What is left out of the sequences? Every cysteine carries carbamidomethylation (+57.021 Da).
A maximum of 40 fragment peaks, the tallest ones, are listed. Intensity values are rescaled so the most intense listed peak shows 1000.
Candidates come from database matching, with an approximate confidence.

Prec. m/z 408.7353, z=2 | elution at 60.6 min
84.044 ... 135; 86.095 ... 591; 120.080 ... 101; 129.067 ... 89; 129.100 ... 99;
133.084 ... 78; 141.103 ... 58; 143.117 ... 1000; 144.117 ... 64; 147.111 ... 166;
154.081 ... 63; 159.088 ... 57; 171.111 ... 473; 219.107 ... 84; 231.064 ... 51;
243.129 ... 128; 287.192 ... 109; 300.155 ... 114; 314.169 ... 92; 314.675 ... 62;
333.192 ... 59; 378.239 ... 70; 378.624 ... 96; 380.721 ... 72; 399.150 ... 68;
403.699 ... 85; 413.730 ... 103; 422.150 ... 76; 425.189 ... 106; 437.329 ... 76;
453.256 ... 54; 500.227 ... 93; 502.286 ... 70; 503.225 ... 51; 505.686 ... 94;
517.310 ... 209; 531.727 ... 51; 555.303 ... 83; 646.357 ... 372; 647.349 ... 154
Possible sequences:
1. GLELAWK, favoured, 80%
Peak labels:
84.044: imm(E-H2O)
86.095: imm(L/I)
129.100: y1-H2O
143.117: a2
147.111: y1
171.111: b2
300.155: b3
314.169: internal ELA
314.675: y5-H2O++
333.192: y2
517.310: y4
646.357: y5

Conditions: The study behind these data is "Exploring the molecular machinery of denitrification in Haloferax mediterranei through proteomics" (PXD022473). The sample was taken from Haloferax mediterranei ATCC 33500. Recorded for this sample: strain: R-4 (ATCC 33500); material: membrane fraction (detergent micelles); genotype: wild type; treatment: anaerobic with 50 mM nitrate (denitrifying); time: 6 days anaerobic incubation; medium: 20% salt water with 0.5% yeast extract; extract: Triton X-100 solubilised membrane proteins; method: reversed-phase peptide LC, positive ESI QTOF, Auto MS/MS. The protein sample was treated with trypsin for digestion. Fragmentation technique: CID.